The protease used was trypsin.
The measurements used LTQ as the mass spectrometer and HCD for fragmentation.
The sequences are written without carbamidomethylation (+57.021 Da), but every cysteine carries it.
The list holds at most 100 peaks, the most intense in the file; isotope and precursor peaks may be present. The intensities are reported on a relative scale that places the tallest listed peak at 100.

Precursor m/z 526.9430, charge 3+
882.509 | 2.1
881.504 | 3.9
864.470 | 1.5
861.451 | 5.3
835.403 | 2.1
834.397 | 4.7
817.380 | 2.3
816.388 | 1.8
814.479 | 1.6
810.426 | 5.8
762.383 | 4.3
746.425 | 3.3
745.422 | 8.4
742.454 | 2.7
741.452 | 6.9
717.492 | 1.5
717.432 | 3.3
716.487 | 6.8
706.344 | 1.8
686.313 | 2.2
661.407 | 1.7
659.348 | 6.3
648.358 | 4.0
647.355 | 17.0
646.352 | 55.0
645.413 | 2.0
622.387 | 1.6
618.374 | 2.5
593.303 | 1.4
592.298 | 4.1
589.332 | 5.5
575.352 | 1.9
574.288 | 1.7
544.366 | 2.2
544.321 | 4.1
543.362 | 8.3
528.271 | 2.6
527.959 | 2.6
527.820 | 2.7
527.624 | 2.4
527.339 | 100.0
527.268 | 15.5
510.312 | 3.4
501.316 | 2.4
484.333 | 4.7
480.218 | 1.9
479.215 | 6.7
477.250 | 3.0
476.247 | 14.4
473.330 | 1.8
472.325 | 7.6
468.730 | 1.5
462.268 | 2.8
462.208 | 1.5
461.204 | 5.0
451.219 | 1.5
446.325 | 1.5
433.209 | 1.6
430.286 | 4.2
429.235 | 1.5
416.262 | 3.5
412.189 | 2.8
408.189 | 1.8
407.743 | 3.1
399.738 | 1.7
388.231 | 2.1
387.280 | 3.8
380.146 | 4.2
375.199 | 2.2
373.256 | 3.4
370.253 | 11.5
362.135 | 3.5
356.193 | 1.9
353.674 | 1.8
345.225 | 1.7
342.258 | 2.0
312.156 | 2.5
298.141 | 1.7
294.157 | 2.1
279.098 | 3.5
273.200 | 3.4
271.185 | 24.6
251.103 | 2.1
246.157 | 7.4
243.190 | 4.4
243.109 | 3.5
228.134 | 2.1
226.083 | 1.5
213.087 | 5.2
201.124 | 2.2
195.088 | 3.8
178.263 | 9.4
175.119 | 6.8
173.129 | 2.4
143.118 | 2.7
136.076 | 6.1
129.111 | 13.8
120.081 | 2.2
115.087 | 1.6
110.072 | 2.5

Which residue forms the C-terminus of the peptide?
R, that is, arginine.

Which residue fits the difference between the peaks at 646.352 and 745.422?
A residue mass of 99.068, that of valine (V), matches the observed gap of 99.070.

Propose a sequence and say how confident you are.
YDTVINQVGITEAR, 99%

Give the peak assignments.
* 175.119 = y1
* 246.157 = y2
* 375.199 = y3
* 476.247 = y4
* 589.332 = y5
* 646.352 = y6
* 745.422 = y7
* 279.098 = b2
* 380.146 = b3
* 479.215 = b4
* 592.298 = b5
* 706.344 = b6
* 834.397 = b7
* 362.135 = b3-H2O
* 461.204 = b4-H2O
* 574.288 = b5-H2O
* 816.388 = b7-H2O
* 817.380 = b7-NH3
* 251.103 = a2
* 451.219 = a4
* 356.193 = internal-INQ
* 429.235 = internal-DTVI
* 136.076 = imm(Y)
* 462.208 = b4-H2O iso1
* 477.250 = y4 iso1
* 480.218 = b4 iso1
* 593.303 = b5 iso1
* 647.355 = y6 iso1
* 648.358 = y6 iso2
* 746.425 = y7 iso1
* 835.403 = b7 iso1

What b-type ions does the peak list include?
b2, b3, b4, b5, b6 and b7.

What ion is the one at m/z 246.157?
The peak at m/z 246.157 is the ion y2, which here means the last 2 residues (AR), charge 1+.

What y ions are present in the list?
y1, y2, y3, y4, y5, y6 and y7.

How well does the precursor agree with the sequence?
The theoretical value, m/z 526.9423, yields a relative error of +1.4 ppm.